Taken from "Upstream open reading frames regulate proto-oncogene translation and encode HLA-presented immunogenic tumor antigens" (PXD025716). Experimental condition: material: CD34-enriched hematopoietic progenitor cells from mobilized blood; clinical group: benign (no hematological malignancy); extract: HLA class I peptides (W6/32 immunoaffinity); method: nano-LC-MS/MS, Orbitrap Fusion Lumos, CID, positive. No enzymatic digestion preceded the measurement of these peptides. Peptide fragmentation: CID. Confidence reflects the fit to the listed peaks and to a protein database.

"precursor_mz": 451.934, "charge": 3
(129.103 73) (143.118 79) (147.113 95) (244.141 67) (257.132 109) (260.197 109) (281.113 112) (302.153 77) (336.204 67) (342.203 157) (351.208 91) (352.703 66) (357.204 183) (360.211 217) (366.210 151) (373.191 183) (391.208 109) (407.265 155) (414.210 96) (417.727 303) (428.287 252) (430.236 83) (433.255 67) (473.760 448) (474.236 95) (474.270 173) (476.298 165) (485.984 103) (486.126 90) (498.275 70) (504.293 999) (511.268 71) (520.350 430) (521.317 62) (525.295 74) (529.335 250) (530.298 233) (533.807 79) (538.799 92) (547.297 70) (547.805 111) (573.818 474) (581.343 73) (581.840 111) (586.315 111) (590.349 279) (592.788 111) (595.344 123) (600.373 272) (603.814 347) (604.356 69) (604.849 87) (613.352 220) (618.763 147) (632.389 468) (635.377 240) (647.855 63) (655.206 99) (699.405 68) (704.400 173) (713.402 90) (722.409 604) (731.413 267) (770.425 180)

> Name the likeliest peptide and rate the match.
SRFLKSDLFLK (confidence 99%)

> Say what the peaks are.
mz,ion
147.113,y1
260.197,y2
407.265,y3
520.350,y4
635.377,y5
722.409,y6
244.141,b2
391.208,b3
504.293,b4
632.389,b5
360.211,b6++
417.727,b7++
474.270,b8++
547.805,b9++
129.103,y1-H2O
704.400,y6-H2O
352.703,y6-H2O++
351.208,b6-H2O++
538.799,b9-H2O++
595.344,b10-H2O++
476.298,a4
Probable second peptide in the scan: GLMATPAKL [z=2] - b3 302.153, b4 373.191, y4 428.287, b5 474.236, y5 529.335, y6 600.373, y7 731.413, b8 770.425